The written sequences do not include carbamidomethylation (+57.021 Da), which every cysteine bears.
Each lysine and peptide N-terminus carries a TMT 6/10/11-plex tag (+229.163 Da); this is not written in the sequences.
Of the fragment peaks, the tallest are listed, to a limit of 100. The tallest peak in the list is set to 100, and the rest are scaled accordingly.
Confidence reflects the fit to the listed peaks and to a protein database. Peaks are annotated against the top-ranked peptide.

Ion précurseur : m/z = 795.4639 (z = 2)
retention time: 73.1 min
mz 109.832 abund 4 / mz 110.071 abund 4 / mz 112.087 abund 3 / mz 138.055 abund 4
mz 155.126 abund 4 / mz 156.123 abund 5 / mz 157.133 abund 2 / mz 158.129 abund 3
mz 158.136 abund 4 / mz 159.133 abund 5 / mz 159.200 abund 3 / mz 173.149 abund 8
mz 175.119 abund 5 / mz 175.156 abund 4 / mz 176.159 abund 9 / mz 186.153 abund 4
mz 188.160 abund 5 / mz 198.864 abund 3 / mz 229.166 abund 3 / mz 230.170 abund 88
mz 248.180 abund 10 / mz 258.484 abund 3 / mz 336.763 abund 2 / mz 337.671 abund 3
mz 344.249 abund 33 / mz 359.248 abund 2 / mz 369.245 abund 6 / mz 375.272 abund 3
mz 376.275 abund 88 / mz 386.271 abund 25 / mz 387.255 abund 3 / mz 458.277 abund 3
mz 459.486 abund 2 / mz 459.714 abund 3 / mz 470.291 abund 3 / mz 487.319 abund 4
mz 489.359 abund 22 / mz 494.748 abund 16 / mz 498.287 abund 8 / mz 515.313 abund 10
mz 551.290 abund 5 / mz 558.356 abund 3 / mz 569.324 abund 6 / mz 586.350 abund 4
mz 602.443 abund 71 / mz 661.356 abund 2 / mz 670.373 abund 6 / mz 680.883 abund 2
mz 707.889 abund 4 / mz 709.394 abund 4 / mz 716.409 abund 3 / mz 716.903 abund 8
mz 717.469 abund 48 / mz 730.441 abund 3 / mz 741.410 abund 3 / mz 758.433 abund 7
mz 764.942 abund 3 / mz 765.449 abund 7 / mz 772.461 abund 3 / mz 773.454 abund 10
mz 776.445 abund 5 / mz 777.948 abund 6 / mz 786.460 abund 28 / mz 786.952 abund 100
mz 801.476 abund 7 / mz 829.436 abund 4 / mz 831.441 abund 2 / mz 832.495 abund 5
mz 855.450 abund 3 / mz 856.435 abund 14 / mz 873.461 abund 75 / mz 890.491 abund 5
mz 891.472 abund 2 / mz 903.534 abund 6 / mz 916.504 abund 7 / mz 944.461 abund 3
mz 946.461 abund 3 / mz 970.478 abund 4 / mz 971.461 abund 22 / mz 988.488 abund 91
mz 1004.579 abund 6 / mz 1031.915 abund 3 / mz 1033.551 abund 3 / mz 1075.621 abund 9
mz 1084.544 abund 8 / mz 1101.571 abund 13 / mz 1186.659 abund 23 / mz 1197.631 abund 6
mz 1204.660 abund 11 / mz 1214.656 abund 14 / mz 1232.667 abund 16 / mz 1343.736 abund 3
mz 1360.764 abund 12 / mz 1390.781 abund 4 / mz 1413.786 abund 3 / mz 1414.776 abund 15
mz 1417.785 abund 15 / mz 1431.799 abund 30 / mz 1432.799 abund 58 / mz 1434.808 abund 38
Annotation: 112.087: immonium R-NH3 | 230.170: cleaved tag | 359.248: y1-NH3 | 376.275: y1 | 386.271: b1 | 487.319: a2 | 489.359: y2 | 494.748: b7^2 | 498.287: b2-NH3 | 515.313: b2 | 551.290: b8^2 | 558.356: a3 | 569.324: b3-NH3 | 586.350: b3 | 602.443: y3 | 670.373: b4-NH3 | 717.469: y4 | 730.441: a5 | 741.410: b5-NH3 | 758.433: b5 | 786.460: prec-H2O^2 | 786.952: prec-NH3^2 | 832.495: y5 | 855.450: b6-H2O | 856.435: b6-NH3 | 873.461: b6 | 903.534: y6 | 970.478: b7-H2O | 971.461: b7-NH3 | 988.488: b7 | 1004.579: y7 | 1075.621: y8 | 1084.544: b8-NH3 | 1101.571: b8 | 1186.659: y9-H2O | 1197.631: b9-NH3 | 1204.660: y9 | 1214.656: b9
Match: REATADDLIK, almost certain, 99%
Molecular formula: C63[13C]8H122N16[15N]2O22
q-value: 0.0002
Species: Mus musculus
Neutral mass: 1588.913 Da
Residues whose order the peaks leave open: none

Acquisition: Sample organism: Mus musculus. Experimental condition: material: primary lung fibroblasts; tmt channels: control, hypoosmotic, hyperosmotic, low temperature, high temperature (duplicates) mixed in one run. Enzyme: trypsin. Tandem mass spectra were obtained on Q Exactive by means of HCD fragmentation.